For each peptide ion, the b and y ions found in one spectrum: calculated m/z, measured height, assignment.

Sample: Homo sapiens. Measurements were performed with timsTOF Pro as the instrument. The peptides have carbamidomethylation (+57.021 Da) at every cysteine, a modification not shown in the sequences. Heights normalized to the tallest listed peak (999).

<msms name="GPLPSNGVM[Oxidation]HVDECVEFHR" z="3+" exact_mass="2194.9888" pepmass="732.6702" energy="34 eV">
<peak_mz>964.923 916.396 737.814 1021.465 588.289 595.767 424.198 664.296 488.719 847.388 268.166 722.383 976.431 1091.458 365.218 1006.477 687.357</peak_mz>
<intensity>999 534 523 471 450 419 408 356 350 350 272 230 199 188 173 131 105</intensity>
<ann>"y16++" "y15++" "y11++" "y17++" "y4" "y9++" "y6++" "y10++" "y7++" "y6" "b3" "b8" "y7" "y8" "b4" "b10" "y5"</ann>
</msms>

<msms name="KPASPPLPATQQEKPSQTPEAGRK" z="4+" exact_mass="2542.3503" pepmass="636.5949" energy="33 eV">
<peak_mz>657.368 691.414 481.277 599.831 535.783 926.979 842.934 728.381 859.504 297.192 1088.610 384.224 360.235 737.407 560.315 1198.654 1070.559 1345.711 431.272 886.474 329.188 878.453 758.416 960.551 944.002 578.330 480.779 973.506</peak_mz>
<intensity>999 941 794 743 615 589 506 474 455 448 442 423 416 416 397 371 346 346 333 314 307 269 192 154 135 77 64 64</intensity>
<ann>"y6" "b7" "b5" "y11++" "y10++" "y17++" "y15++" "y13++" "b9" "b3" "b11" "b4" "y3" "b14++" "y5" "y11" "y10" "b13" "y4" "y8" "y6++" "y16++" "y7" "b10" "b18++" "b6" "b10++" "y9"</ann>
</msms>

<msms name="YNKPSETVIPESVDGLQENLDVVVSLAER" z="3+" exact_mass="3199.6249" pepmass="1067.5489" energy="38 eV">
<peak_mz>575.315 972.008 674.383 406.208 375.199 629.819 1032.536 773.452 1165.063 987.547 821.444 780.383 722.870 1051.008 1258.631 820.384 1085.055 1313.666 488.283 993.986 1107.550 1559.759 736.391 1357.182 673.335 1264.132 672.362 1398.219 1141.597 1444.732 1100.631 872.520 1214.598 1616.780 1214.674 1036.529 1471.775 719.336 878.957 1413.724 919.452 929.465</peak_mz>
<intensity>999 890 818 782 652 652 615 586 579 550 528 507 434 427 427 420 420 398 391 369 355 355 348 340 333 333 311 304 275 275 268 239 239 217 174 166 166 159 80 80 72 72</intensity>
<ann>"y5" "y18++" "y6" "b3" "y3" "b11++" "b9" "y7" "b21++" "y9" "y15++" "b14++" "b13++" "b19++" "b11" "b7" "y20++" "b24++" "y4" "b18++" "b20++" "b14" "y13++" "b25++" "b12++" "b23++" "y12++" "y26++" "y21++" "b13" "y10" "y8" "b22++" "b15" "y11" "y19++" "y13" "b6" "y16++" "b26++" "b8" "b17++"</ann>
</msms>

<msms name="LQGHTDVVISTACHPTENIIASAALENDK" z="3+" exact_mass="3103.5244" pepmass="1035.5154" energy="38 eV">
<peak_mz>861.936 1037.505 1173.081 760.370 1335.158 963.526 1479.717 1284.634 689.346 847.416 1071.510 1403.687 751.373 537.278 436.230 760.384 850.442 505.225 918.453 1144.621</peak_mz>
<intensity>999 976 811 752 752 717 694 611 588 540 540 494 482 411 353 341 317 270 259 118</intensity>
<ann>"y16++" "b19++" "b22++" "b14++" "y25++" "b9" "b28++" "y24++" "y6" "y8" "y20++" "y26++" "b7" "b5" "b4" "y7" "b8" "y4" "y9" "y11"</ann>
</msms>

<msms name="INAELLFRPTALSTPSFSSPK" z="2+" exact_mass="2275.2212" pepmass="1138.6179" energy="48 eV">
<peak_mz>331.198 428.214 1121.584 749.383 1050.547 654.382 541.298 801.451 418.230 957.552</peak_mz>
<intensity>999 517 517 474 344 215 181 172 103 86</intensity>
<ann>"y3" "b4" "y11" "y7" "y10" "b6" "b5" "b7" "y4" "b8"</ann>
</msms>

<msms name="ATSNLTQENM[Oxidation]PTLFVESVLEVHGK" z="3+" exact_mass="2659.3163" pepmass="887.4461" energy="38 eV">
<peak_mz>908.469 391.232 622.338 1087.544 972.990 548.803 341.193 997.531 569.304 487.251 959.443 678.880 777.930 682.388 434.748 851.448 1243.668 588.299 716.357 440.262 1037.020 374.167 1096.600 1106.478 781.457 1244.623 868.489 1144.086</peak_mz>
<intensity>999 796 625 609 520 495 463 463 447 439 422 414 406 398 390 390 382 357 325 309 292 260 260 260 195 162 97 81</intensity>
<ann>"y16++" "y7++" "y11++" "y19++" "y17++" "y10++" "y3" "y9" "y5" "b5" "b9" "y12++" "y14++" "y6" "y8++" "y15++" "y11" "b6" "b7" "y4" "y18++" "b4" "y10" "b10" "y7" "y22++" "y8" "y20++"</ann>
</msms>

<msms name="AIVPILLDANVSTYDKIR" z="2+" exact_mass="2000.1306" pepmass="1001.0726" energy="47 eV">
<peak_mz>416.298 381.250 981.536 694.388 882.468 607.418 795.436 1281.643 531.325 835.529 1095.579 494.334 1166.616 284.197 906.566 720.502 1394.727</peak_mz>
<intensity>999 944 878 845 812 637 538 483 472 461 461 384 351 340 263 230 132</intensity>
<ann>"y3" "b4" "y8" "y5" "y7" "b6" "y6" "y11" "y4" "b8" "y9" "b5" "y10" "b3" "b9" "b7" "y12"</ann>
</msms>

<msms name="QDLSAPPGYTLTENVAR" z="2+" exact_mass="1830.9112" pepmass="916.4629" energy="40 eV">
<peak_mz>244.093 515.246 459.267 357.177 588.310 612.299 1475.749 689.358 903.489 444.209 709.352 1220.627 1244.616 1317.680 802.442 766.373 1388.717 929.436 1123.574</peak_mz>
<intensity>999 808 763 685 595 595 471 415 415 404 393 348 314 292 236 168 157 112 112</intensity>
<ann>"b2" "b5" "y4" "b3" "y5" "b6" "y14" "y6" "y8" "b4" "b7" "y11" "b12" "y12" "y7" "b8" "y13" "b9" "y10"</ann>
</msms>

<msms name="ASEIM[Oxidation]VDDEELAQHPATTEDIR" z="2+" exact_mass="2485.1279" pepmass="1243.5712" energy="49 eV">
<peak_mz>548.238 403.230 288.203 877.361 1039.517 1006.403 633.320 805.405 1319.567</peak_mz>
<intensity>999 837 774 724 462 425 412 337 287</intensity>
<ann>"b5" "y3" "y2" "b8" "y9" "b9" "y5" "y7" "b12"</ann>
</msms>